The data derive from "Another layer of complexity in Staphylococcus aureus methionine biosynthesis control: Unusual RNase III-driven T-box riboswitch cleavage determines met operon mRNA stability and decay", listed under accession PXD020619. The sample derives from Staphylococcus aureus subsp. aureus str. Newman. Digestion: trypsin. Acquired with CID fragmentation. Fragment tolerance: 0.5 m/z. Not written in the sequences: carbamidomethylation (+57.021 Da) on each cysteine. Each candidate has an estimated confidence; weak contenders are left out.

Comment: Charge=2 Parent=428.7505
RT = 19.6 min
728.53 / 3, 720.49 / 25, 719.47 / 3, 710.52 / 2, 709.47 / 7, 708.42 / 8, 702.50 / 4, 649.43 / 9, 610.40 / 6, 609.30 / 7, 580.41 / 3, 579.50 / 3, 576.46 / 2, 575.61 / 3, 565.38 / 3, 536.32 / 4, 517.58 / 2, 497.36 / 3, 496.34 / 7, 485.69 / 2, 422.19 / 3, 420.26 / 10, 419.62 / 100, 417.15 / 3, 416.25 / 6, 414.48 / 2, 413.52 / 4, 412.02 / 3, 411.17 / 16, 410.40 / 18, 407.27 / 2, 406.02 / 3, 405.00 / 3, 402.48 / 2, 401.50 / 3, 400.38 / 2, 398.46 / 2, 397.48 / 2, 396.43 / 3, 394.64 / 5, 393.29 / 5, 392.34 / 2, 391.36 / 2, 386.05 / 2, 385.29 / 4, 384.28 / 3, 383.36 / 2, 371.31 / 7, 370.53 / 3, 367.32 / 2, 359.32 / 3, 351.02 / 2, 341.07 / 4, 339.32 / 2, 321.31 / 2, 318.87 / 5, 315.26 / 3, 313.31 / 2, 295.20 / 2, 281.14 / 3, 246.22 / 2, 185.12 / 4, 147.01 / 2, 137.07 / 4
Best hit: no confident match